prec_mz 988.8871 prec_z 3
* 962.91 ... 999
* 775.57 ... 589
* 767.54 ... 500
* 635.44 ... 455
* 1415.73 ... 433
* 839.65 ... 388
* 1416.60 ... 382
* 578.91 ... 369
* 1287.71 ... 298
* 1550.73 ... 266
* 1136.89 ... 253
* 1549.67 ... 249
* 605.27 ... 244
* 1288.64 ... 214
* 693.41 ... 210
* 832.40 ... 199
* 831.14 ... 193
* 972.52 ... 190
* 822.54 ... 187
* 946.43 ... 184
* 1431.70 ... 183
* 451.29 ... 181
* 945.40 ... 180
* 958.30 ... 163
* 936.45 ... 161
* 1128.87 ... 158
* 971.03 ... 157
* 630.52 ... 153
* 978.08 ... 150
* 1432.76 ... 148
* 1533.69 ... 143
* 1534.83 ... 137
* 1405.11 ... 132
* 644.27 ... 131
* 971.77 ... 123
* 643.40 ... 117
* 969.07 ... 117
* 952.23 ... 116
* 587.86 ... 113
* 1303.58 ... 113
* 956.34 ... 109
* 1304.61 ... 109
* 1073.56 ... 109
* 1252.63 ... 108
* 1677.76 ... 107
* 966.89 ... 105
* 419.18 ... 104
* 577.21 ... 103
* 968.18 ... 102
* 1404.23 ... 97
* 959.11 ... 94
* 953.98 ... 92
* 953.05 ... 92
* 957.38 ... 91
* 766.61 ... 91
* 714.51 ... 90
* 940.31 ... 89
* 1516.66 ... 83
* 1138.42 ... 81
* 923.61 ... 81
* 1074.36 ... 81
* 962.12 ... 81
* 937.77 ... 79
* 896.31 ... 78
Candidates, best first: unassigned
Measured neutral mass: 2963.639 Da

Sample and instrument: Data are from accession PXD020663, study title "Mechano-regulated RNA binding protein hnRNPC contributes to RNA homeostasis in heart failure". The sample analysed here came from Homo sapiens. Proteins were cut into peptides with trypsin. The instrument was Orbitrap Fusion Lumos, and the fragmentation method was CID. Low-resolution MS/MS; allow 0.5 m/z on fragment masses.